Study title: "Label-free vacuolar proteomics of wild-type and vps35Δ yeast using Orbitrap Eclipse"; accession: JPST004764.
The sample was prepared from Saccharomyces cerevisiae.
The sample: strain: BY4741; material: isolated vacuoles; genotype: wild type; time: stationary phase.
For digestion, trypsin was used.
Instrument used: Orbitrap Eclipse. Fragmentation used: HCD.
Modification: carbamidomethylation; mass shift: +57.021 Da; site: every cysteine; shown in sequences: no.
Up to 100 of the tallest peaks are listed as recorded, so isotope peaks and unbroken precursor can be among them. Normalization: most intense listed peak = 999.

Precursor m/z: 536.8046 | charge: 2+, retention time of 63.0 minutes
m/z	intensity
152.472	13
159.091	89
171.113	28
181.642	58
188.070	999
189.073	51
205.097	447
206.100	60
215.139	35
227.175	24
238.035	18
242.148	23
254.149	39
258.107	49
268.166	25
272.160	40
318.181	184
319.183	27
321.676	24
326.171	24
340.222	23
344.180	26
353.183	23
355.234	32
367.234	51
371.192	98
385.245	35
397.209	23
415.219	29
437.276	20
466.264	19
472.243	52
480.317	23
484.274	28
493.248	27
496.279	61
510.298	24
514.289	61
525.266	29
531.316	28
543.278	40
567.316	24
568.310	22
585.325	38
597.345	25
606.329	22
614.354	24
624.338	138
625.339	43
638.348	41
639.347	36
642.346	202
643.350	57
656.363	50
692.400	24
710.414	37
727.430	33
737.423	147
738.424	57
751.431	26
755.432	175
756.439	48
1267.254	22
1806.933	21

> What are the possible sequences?
VATLEQILW
Est. probability: 0.99

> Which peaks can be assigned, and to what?
159.091 = W immonium, 171.113 = b2, 205.097 = y1, 206.100 = y1 isotope, 215.139 = int TL, 227.175 = int IL, 242.148 = int QI, 254.149 = b3-18, 258.107 = int EQ, 272.160 = b3, 318.181 = y2, 319.183 = y2 isotope, 326.171 = int TLE-18, 344.180 = int TLE, 353.183 = int LEQ-18, 355.234 = int QIL, 367.234 = b4-18, 371.192 = int LEQ, 385.245 = b4, 415.219 = int ATLE, 472.243 = int TLEQ, 484.274 = int LEQI, 496.279 = b5-18, 514.289 = b5, 614.354 = a6, 624.338 = b6-18, 625.339 = b6-18 isotope, 642.346 = b6, 643.350 = b6 isotope, 727.430 = a7, 737.423 = b7-18, 738.424 = b7-18 isotope, 755.432 = b7, 756.439 = b7 isotope